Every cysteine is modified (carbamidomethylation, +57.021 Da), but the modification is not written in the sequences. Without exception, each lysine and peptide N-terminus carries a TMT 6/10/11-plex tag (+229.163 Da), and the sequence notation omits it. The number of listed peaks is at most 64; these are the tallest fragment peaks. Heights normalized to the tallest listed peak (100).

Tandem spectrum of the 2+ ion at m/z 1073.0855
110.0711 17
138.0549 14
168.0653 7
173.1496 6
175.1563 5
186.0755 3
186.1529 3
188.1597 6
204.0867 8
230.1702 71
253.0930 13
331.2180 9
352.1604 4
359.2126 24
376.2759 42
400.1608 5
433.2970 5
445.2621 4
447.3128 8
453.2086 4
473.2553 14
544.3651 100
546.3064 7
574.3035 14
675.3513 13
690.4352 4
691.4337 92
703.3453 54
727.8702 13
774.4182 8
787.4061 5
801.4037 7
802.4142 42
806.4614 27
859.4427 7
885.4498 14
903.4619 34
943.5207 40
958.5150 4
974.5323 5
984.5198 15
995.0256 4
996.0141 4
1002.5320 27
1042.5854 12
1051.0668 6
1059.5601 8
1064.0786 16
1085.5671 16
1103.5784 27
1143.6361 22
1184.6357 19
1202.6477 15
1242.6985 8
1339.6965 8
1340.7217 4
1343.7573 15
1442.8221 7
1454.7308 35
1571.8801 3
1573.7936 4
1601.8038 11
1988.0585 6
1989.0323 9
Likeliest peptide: ENTEVTVTVHDFPAK - firm
Formula: C90[13C]8H155N21[15N]2O30 | Calculated monoisotopic mass: 2144.1519 Da | Precursor error: +2.1 ppm | Cleavages seen: 14 of 14 | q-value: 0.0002 | Protein: Complement C3 (C3, A0A8C0NYP3) | Residues: 101-115 | Organism: Canis lupus
Ions assigned: H immonium at 110.07, cleaved tag at 230.17, HD internal at 253.09, a1 at 331.22, VHD internal at 352.16, b1 at 359.21, y1 at 376.28, HDF internal at 400.16, a2 at 445.26, y2 at 447.31, TVHD internal at 453.21, b2 at 473.26, y3 at 544.37, a3 at 546.31, b3 at 574.30, a4 at 675.35, y4 at 691.43, b4 at 703.35, b11++ at 727.87, a5 at 774.42, b12++ at 801.40, b5 at 802.41, y5 at 806.46, b14++ at 885.45, b6 at 903.46, y6 at 943.52, a7 at 974.53, b7-H2O at 984.52, b7 at 1002.53, y7 at 1042.59, prec-H2O++ at 1064.08, b8-H2O at 1085.57, b8 at 1103.58, y8 at 1143.64, b9-H2O at 1184.64, b9 at 1202.65, y9 at 1242.70, b10 at 1339.70, y10 at 1343.76, y11 at 1442.82, b11 at 1454.73, b12 at 1601.80

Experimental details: Sample from Canis lupus. Serum proteins reduced, alkylated, acetone precipitated, trypsin digested, TMT six-plex labeled, combined with internal standard pool; nanoLC C18 120 min gradient, Q Exactive Plus DDA Top8. The sample: material: serum. Protease: trypsin.